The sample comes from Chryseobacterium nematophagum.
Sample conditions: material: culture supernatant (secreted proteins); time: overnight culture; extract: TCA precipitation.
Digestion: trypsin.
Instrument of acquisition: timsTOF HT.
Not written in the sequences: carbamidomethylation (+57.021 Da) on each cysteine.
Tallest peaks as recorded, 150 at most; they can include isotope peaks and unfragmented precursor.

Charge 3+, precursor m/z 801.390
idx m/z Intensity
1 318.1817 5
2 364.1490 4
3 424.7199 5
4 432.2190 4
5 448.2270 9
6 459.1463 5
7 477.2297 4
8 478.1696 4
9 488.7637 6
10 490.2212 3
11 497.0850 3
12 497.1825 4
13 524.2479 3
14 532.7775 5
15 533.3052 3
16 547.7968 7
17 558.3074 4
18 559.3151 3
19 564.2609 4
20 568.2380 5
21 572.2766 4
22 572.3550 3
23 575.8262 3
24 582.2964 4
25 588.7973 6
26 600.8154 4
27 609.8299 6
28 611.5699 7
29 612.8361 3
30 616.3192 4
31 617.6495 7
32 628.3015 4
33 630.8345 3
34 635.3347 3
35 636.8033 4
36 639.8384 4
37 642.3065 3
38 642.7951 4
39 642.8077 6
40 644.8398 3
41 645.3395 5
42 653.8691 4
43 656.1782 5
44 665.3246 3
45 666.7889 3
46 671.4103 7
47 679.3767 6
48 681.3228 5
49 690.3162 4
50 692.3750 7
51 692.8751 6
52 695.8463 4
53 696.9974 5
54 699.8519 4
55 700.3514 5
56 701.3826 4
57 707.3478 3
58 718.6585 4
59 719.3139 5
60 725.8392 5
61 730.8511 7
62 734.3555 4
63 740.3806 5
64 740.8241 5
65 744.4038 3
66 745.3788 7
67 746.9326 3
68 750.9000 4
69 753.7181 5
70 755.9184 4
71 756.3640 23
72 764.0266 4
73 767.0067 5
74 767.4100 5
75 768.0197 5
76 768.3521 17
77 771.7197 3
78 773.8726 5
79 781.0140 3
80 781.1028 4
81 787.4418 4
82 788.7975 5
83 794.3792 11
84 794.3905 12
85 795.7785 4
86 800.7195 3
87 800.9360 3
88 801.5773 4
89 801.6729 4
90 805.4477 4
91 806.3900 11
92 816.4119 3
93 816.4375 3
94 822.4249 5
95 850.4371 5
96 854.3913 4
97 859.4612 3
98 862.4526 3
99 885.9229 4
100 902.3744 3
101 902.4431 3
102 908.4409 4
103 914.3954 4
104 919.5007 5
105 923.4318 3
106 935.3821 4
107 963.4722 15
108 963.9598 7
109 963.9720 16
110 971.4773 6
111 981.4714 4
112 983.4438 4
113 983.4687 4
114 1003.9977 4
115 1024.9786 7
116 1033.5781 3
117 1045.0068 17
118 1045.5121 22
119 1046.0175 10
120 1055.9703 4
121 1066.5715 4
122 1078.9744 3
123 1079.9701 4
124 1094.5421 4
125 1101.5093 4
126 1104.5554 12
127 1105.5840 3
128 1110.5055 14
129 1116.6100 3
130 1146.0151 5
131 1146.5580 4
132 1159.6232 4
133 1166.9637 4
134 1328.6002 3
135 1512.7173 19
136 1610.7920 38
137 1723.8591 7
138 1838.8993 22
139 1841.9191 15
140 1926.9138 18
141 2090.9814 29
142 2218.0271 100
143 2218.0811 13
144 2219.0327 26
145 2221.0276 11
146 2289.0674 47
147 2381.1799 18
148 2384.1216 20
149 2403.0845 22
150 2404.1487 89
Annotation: 642.3065 = y11^2, 756.3640 = y13^2 +LD, 1610.7920 = y14 +V, 1723.8591 = y15 +I, 862.4526 = y15^2, 1838.8993 = y16 +D, 963.4722 = y17^2 +S, 1045.0068 = y18^2 +Y, 2218.0271 = y19 +E, 2289.0674 = y20 +A, 477.2297 = b4, 564.2609 = b5 +S, 364.1490 = internal AEY, 963.9720 = y17^2 isotope, 1045.5121 = y18^2 isotope, 1046.0175 = y18^2 2nd isotope, 2219.0327 = y19 isotope
ID: LAEYSDIVLDTHVDIEACPNK
P(correct): 0.90
Competing matches: none in contention
PTMs: only the fixed ones
Calculated mass: 2401.1471 Da
Observed mass: 2401.148 Da
Likely co-fragmented peptide: KIDTFTVNGQLSINVSGTGFDGK [z=3] - 681.3228 = y7, 768.3521 = y8, 805.4477 = b7, 981.4714 = y10